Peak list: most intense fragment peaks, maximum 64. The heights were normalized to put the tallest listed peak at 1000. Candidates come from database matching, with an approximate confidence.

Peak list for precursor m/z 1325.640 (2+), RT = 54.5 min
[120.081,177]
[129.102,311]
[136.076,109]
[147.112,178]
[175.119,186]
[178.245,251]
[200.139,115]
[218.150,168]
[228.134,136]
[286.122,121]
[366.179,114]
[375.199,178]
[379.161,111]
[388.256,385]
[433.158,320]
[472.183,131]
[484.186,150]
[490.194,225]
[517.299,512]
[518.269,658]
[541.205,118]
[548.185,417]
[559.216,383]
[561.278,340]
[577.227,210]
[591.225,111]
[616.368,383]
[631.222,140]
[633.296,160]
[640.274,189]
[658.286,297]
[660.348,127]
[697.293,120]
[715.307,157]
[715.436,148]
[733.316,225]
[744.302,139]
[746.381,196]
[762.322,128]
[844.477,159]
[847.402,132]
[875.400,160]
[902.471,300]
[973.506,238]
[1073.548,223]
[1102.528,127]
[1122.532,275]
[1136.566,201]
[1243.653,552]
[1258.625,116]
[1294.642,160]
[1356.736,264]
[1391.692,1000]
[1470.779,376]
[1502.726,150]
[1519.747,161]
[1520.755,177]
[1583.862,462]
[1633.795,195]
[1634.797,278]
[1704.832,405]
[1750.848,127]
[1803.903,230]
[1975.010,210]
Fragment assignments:
- 147.11: y1
- 218.15: y2
- 388.26: y4
- 517.30: y5
- 616.37: y6
- 715.44: y7
- 844.48: y8
- 1073.55: y10
- 1243.65: y12
- 1356.74: y13
- 1470.78: y14
- 1583.86: y15
- 591.23: b6
- 129.10: y1-H2O
- 200.14: y2-H2O
- 286.12: int MPG
- 433.16: int MPGM[Oxidation]
Peptide: ASMPGM[Oxidation]M[Oxidation]DTILNLGLNDEVVEGLAK
Estimated probability: 80%
Other possibilities: ASM[Oxidation]PGMM[Oxidation]DTILNLGLNDEVVEGLAK (confidence 15%)
Too few site-determining ions to place the modification firmly.
Probably co-isolated: GM[Oxidation]NGVNLSLGTEVEISNNFVWNNK, 2+, precursor 1326.64. Ions: y3 375.20, y4 561.28, y5 660.35, y9 1122.53, y15 1750.85

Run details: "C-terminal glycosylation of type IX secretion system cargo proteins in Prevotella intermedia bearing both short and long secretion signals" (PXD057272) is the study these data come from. In terms of species, the sample is from Prevotella intermedia ATCC 25611 = DSM 20706. Recorded for this sample: strain: ATCC 25611; medium: brain-heart infusion and tryptic soy broth with hemin, vitamin K and cysteine; time: 24 h growth. Protease: trypsin. Instrument for these spectra: Orbitrap Fusion Lumos.